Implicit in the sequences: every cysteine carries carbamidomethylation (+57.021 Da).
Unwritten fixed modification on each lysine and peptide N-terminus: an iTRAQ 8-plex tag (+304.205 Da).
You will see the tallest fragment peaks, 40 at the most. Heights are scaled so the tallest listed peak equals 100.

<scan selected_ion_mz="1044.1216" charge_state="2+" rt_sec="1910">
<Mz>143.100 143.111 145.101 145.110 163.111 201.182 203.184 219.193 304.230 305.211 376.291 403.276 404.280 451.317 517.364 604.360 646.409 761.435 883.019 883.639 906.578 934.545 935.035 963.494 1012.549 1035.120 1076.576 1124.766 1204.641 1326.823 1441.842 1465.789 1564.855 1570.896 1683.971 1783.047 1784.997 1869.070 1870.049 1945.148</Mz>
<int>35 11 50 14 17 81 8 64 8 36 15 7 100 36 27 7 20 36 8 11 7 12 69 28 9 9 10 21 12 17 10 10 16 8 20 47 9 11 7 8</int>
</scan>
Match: VLEDSDLQKK (99%)
Chemical formula: C71[13C]21H159N22[15N]3O28; Error: -5.5 ppm; Intensity explained: 43%; Bond coverage: 8 of 9; Neutral mass: 2086.229 Da; Residues whose order the peaks leave open: S5-D6
Peak labels: 451.317 is y1, 1124.766 is y4, 1326.823 is y6, 1441.842 is y7, 1570.896 is y8, 1683.971 is y9, 404.280 is b1, 517.364 is b2, 646.409 is b3, 761.435 is b4, 963.494 is b6, 1076.576 is b7, 1204.641 is b8, 376.291 is a1, 1035.120 is prec-H2O²⁺, 305.211 is whole tag

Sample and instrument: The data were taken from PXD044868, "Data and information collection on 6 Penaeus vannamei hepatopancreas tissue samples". The sample under study is from Penaeus vannamei. Sample conditions: material: hepatopancreas; treatment: white spot syndrome virus infection; time: 12 h post infection. The protease used was trypsin. The instrument in this experiment was Q Exactive HF.